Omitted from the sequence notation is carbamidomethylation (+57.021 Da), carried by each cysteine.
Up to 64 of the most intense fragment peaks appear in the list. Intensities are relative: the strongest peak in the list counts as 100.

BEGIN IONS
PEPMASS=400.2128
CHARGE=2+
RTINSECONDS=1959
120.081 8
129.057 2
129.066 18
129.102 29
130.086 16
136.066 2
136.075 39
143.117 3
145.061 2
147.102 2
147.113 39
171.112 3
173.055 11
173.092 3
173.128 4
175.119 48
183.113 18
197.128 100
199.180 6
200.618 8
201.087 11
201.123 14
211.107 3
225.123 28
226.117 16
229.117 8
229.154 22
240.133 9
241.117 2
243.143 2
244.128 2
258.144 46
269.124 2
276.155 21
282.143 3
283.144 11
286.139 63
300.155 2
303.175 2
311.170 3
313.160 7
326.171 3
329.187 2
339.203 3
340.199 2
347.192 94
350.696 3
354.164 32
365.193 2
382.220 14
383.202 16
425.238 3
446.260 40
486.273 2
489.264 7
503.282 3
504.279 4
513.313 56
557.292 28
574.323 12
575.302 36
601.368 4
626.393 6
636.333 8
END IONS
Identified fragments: 147.113 is y1 +K; 276.155 is y2 +E; 347.192 is y3 +A; 446.260 is y4 +V; 575.302 is y5 +E; 225.123 is b2 +[-17.0265]-QI; 354.164 is b3 +E; 129.102 is y1-18; 130.086 is y1-17; 258.144 is y2-18; 557.292 is y5-18; 197.128 is a2; 326.171 is a3; 143.117 is int VA-28; 171.112 is int VA; 173.092 is int AE-28; 201.087 is int AE; 201.123 is int EV-28; 211.107 is int EV-18; 229.117 is int EV; 282.143 is int EVA-18; 300.155 is int EVA
Suggested sequence: [-17.0265]-QIEVAEK (confidence 0.99)
PTMs: cyclisation to pyroglutamate on the N-terminus
Formula: C35H58N8O13
Precursor error: -1.6 ppm
Bonds covered: 5 of 6
Observed mass: 798.411 Da

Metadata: Sample from Homo sapiens. Ions fragmented via HCD.